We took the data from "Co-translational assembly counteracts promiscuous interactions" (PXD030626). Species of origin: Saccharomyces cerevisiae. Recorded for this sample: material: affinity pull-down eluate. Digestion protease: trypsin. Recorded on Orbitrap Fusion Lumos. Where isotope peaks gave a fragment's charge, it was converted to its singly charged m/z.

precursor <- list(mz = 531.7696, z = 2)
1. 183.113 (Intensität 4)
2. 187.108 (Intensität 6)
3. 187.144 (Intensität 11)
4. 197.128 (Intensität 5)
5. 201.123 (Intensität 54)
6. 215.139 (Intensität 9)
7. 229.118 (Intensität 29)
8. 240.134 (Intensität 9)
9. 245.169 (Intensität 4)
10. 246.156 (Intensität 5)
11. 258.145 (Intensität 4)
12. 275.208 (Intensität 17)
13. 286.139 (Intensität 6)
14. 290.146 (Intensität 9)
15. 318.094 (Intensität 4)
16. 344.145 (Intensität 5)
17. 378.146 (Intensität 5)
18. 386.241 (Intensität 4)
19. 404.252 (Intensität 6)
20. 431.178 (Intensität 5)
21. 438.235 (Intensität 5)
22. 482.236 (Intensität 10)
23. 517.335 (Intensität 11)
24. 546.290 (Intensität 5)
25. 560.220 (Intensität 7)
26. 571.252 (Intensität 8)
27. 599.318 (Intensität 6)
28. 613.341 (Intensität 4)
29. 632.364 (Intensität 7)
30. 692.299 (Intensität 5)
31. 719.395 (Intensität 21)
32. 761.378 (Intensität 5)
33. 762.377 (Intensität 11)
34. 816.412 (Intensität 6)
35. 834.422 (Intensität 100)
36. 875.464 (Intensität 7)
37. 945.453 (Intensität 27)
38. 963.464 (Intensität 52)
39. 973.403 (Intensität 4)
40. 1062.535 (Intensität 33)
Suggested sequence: VEDSDIEKK
Match confidence: confident
Modified residues: none
Formula: C44H75N11O19
Calculated mass: 1061.5241 Da
Intensity explained: 76%
Cleavages seen: 7 of 8
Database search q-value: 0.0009
Protein's organism: Saccharomyces cerevisiae
Observed mass: 1061.525 Da
Termini: one end was not made by the enzyme
Peaks accounted for: 201.123 a2, 229.118 b2, 240.134 internal EK-H2O, 258.145 internal EK, 275.208 y2, 318.094 internal DSD, 344.145 b3, 386.241 y3-H2O, 404.252 y3, 431.178 b4, 482.236 y8(2+), 517.335 y4, 632.364 y5, 719.395 y6, 816.412 y7-H2O, 834.422 y7, 945.453 y8-H2O, 963.464 y8, 1062.535 precursor